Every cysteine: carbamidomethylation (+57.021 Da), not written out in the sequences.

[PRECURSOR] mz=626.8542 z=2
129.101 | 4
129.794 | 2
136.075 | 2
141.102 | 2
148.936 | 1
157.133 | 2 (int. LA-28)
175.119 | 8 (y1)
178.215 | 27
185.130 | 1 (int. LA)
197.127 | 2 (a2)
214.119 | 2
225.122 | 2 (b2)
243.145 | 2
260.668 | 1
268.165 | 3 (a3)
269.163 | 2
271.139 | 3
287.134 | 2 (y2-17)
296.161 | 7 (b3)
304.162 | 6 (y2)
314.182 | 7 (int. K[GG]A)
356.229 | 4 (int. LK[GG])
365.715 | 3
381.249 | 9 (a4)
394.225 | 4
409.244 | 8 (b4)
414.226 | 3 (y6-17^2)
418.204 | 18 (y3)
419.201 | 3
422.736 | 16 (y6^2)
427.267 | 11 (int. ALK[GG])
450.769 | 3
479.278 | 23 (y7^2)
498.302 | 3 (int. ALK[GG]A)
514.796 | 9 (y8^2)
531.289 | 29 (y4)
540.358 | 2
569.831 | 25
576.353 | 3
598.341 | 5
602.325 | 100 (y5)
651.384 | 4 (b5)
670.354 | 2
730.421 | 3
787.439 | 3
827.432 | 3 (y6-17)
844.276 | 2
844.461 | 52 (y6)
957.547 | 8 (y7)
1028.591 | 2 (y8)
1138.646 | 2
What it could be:
  [Gln->pyro-Glu]-QLALK[GG]ALNER, probability 99%
Mods: cyclisation to pyroglutamate on the N-terminus and a diglycine remnant of ubiquitin on K5
Precursor error: +0.2 ppm
Neutral mass: 1251.694 Da
Residues whose order the peaks leave open: Q1-L2

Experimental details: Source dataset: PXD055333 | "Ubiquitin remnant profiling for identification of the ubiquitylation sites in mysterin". Species sampled: Homo sapiens. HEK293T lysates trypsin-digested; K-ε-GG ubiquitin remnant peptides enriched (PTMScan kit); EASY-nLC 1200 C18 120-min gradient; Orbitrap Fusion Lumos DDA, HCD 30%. The sample: strain: HEK293T; material: cells; genotype: mysterin RING finger and RZ finger mutant (H4014N/H4509A) overexpression; extract: K-ε-GG ubiquitin remnant peptide enrichment. Enzyme used for proteolysis: trypsin. Mass spectrometer Orbitrap Fusion Lumos, fragmentation HCD.